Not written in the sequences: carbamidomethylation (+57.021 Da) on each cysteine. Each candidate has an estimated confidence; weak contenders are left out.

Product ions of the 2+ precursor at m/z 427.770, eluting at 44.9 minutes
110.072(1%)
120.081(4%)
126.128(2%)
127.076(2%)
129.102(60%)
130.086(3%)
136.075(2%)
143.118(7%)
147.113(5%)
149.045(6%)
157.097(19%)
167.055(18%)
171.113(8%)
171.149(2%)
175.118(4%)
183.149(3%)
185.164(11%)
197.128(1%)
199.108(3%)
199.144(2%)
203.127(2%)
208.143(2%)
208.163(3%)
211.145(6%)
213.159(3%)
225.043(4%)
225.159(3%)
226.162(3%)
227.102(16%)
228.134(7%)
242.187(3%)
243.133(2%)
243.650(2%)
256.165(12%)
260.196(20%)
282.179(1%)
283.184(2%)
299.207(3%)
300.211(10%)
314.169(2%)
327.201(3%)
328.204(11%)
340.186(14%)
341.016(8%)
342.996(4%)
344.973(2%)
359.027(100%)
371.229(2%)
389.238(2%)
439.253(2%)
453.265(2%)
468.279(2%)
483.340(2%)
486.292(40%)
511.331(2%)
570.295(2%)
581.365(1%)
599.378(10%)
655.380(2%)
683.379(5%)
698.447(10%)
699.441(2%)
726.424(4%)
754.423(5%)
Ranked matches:
* GVVLPELK (99%)
Theoretical neutral mass: 853.5273 Da
Measured neutral mass: 853.525 Da
Termini: one end was not made by the enzyme
Stretches of unproven order: G1-V2
Fragment matches:
147.113,y1 +K
260.196,y2 +L
389.238,y3 +E
486.292,y4 +P
243.650,y4(2+)
599.378,y5 +L
698.447,y6 +V
157.097,b2 +GV
256.165,b3 +V
130.086,y1-NH3
242.187,y2-H2O
371.229,y3-H2O
468.279,y4-H2O
581.365,y5-H2O
129.102,a2
340.186,int(LPE)
439.253,int(VLPE)

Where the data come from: Proteolysis was carried out with trypsin. Instrument: Q Exactive (fragmentation by HCD).